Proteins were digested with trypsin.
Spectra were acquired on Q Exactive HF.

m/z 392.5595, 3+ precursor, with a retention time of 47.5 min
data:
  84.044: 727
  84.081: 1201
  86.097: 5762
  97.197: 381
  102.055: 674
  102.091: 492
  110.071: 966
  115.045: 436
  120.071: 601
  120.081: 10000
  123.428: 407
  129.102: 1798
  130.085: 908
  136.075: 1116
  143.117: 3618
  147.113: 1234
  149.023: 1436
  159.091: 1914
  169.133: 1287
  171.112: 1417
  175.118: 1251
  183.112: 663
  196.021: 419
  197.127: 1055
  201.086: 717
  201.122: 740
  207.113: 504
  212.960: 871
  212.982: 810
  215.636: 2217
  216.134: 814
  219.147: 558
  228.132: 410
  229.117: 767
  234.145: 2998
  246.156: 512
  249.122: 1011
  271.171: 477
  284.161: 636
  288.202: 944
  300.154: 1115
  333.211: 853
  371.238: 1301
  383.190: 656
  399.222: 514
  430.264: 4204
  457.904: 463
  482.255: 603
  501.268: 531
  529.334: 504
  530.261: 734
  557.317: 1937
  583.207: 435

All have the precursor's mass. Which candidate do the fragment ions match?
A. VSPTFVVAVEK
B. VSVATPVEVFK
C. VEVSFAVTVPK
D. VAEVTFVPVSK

The answer is D. Series b and y, matched ions: 2 for A, 2 for B, 2 for C and 9 for D.

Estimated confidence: 99%
Fragment annotation: 147.11 (y1), 234.15 (y2), 333.21 (y3), 430.26 (y4), 215.64 (y4(2+)), 529.33 (y5), 171.11 (b2), 300.15 (b3), 399.22 (b4), 129.10 (y1-H2O), 130.09 (y1-NH3), 216.13 (y2-H2O), 482.26 (b5-H2O), 143.12 (a2), 169.13 (internal VP-CO), 183.11 (internal VT-H2O), 197.13 (internal VP), 201.09 (internal AE), 201.12 (internal VT), 229.12 (internal EV), 249.12 (internal TF), 284.16 (internal PVS), 84.04 (immonium E-H2O), 84.08 (immonium K-NH3), 102.06 (immonium E), 120.08 (immonium F)